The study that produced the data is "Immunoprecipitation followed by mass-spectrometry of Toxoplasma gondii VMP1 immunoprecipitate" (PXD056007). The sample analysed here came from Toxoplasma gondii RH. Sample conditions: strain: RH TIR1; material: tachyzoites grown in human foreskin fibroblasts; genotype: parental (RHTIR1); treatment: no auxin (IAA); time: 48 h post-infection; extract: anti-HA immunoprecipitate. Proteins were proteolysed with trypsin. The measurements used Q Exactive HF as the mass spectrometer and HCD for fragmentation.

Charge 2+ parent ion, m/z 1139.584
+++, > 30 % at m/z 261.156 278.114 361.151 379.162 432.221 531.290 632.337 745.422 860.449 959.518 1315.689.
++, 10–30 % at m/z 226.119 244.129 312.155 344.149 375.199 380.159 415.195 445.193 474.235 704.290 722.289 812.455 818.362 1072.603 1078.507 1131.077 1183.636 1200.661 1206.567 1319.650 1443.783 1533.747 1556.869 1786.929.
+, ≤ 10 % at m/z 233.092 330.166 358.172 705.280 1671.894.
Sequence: YNTIDDLKDQIVDLTVGNNK
Conf.: high, 99%
Modified residues: none
Molecular formula: C98H160N26O36
Calculated monoisotopic mass: 2277.1489 Da
Bond coverage: 17 of 19
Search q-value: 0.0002
Neutral mass: 2277.153 Da
Cleavage: one end was not made by the enzyme
Order not fixed by the main ion series: Y1-N2, N19-K20
Fragment annotation:
* 432.22 = y4
* 278.11 = b2
* 632.34 = y6
* 379.16 = b3
* 531.29 = y5
* 860.45 = y8
* 745.42 = y7
* 959.52 = y9
* 361.15 = b3-H2O
* 1315.69 = y12
* 261.16 = y2
* 1443.78 = y13
* 375.20 = y3
* 1078.51 = b9
* 1072.60 = y10
* 1206.57 = b10
* 1786.93 = y16
* 1533.75 = b13
* 1319.65 = b11
* 244.13 = y2-NH3
* 704.29 = b6-H2O
* 415.20 = y4-NH3
* 1200.66 = y11
* 1131.08 = p-NH3++
* 474.24 = b4-H2O
* 1556.87 = y14
* 445.19 = int. TIDD
* 1183.64 = y11-NH3
* 818.36 = b7-NH3
* 344.15 = int. IDD
* 312.16 = int. TID-H2O
* 705.28 = b6-NH3
* 330.17 = int. TID
* 1671.89 = y15
* 358.17 = y3-NH3